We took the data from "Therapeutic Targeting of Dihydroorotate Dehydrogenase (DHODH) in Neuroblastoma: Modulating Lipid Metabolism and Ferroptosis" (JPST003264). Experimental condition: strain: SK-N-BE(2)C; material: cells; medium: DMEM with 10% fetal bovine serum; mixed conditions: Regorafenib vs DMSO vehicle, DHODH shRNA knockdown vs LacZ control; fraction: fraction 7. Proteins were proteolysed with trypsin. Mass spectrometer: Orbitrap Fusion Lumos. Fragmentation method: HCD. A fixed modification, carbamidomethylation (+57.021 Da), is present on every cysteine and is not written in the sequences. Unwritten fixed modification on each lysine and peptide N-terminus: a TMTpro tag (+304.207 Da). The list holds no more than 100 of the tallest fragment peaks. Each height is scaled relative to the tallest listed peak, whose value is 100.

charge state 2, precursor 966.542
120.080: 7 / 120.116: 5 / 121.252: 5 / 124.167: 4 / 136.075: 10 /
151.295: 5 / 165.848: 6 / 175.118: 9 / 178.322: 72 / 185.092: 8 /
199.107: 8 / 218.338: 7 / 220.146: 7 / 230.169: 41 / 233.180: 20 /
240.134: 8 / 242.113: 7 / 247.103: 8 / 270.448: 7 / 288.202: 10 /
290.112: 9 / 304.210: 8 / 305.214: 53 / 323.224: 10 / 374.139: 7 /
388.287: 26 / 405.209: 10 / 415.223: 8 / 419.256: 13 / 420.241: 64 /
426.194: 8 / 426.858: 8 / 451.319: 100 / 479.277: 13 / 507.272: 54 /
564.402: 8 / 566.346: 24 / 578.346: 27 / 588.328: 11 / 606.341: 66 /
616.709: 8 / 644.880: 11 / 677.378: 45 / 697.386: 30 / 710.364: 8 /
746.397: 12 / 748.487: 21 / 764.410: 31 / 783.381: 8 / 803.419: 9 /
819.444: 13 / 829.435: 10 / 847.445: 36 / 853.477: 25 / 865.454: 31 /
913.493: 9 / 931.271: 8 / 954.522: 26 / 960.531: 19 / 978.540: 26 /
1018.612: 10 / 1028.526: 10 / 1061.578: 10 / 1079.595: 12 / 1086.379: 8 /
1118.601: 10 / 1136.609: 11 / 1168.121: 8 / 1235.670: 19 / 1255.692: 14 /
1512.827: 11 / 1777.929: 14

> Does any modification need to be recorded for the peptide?
None to report.

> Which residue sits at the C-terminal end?
K (lysine).

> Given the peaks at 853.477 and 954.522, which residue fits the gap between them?
A gap of 101.045 fits threonine (T), residue mass 101.048.

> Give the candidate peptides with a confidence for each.
DSVASTITGVMDK (fairly confident, 90%)

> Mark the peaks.
305.214 -> whole tag | 420.241 -> b1 | 451.319 -> y1 | 479.277 -> a2 | 507.272 -> b2 | 566.346 -> y2 | 578.346 -> a3 | 588.328 -> b3-H2O | 606.341 -> b3 | 677.378 -> b4 | 697.386 -> y3 | 746.397 -> b5-H2O | 764.410 -> b5 | 847.445 -> b6-H2O | 853.477 -> y5 | 865.454 -> b6 | 954.522 -> y6 | 960.531 -> b7-H2O | 978.540 -> b7 | 1061.578 -> b8-H2O | 1079.595 -> b8 | 1118.601 -> b9-H2O | 1136.609 -> b9 | 1235.670 -> b10 | 1255.692 -> y9 | 1512.827 -> y12